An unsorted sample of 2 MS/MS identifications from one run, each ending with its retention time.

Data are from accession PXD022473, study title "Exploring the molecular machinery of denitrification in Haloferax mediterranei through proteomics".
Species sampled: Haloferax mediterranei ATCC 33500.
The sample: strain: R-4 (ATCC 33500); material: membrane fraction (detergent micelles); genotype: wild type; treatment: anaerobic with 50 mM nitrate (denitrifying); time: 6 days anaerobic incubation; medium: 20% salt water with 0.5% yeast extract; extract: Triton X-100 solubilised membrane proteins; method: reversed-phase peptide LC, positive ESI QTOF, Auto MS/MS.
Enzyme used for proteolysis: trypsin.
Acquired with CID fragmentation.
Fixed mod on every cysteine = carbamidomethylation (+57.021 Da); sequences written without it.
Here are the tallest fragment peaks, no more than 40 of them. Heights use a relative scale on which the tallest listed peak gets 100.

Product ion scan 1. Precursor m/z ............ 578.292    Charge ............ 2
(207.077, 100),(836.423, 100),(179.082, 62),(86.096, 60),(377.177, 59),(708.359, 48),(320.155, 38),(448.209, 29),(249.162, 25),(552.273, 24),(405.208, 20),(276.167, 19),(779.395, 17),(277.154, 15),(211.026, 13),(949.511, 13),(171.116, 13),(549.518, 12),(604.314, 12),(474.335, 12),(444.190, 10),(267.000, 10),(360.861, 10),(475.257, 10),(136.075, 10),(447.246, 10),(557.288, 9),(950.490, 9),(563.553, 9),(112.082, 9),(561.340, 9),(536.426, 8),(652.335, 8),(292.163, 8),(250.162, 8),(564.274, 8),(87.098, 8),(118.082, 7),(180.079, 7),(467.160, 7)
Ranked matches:
1. [Carbamyl]-YIGAGVFETR 0.90
Peak identities:
  207.077 b1
  836.423 y8
  179.082 a1
  86.096 imm L/I
  377.177 b3
  708.359 y6
  320.155 b2
  552.273 y4
  405.208 y3
  276.167 y2
  779.395 y7
  949.511 y9
  604.314 b6
  475.257 y9(2+)
  136.075 imm Y
  292.163 a2
Eluted at 74.2 min

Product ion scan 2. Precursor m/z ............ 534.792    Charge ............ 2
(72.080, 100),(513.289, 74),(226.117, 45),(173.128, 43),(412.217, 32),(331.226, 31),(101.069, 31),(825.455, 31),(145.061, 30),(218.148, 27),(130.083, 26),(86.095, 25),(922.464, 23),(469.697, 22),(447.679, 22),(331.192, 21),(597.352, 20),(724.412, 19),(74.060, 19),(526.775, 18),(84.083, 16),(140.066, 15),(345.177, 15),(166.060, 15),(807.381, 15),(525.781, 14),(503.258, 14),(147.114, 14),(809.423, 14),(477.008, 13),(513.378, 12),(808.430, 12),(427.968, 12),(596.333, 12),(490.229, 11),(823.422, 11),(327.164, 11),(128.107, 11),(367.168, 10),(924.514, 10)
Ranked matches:
1. [Carbamyl]-TVTQHQLAK 0.90
Peak identities:
  72.080 imm V
  226.117 b2-H2O
  825.455 y7
  145.061 b1
  218.148 y2
  86.095 imm L/I
  922.464 b8
  724.412 y6
  74.060 imm T
  345.177 b3
  525.781 p-H2O(2+)
  147.114 y1
  808.430 y7-NH3
  327.164 b3-H2O
  924.514 y8
Eluted at 20.9 min